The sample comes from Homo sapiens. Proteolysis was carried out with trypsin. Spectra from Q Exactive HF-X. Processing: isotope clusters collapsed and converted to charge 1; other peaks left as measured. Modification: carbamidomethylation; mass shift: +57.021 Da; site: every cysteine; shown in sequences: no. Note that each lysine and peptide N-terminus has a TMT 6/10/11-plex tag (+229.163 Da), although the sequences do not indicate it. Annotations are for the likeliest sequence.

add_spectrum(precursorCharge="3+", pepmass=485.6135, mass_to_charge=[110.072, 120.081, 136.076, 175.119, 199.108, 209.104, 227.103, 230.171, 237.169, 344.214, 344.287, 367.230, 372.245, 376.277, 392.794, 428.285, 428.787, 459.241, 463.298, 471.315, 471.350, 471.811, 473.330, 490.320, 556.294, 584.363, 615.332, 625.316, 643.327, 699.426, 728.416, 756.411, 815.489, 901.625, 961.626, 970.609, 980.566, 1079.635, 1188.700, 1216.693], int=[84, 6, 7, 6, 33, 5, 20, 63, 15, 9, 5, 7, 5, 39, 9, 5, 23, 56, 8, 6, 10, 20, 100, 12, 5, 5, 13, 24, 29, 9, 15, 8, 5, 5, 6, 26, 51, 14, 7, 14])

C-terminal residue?
K = lysine.

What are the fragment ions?
230.171 [tag ion] | 237.169 [y2 2+] | 344.214 [b1] | 376.277 [y1] | 459.241 [b2] | 473.330 [y2] | 556.294 [b3] | 584.363 [y3-H2O] | 615.332 [a4] | 625.316 [b4-H2O] | 643.327 [b4] | 699.426 [y4] | 728.416 [a5] | 756.411 [b5]

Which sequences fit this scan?
NDPSLPEPK
ID confidence: firm

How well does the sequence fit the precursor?
The m/z calculates to 485.6134, so the error is +0.3 ppm.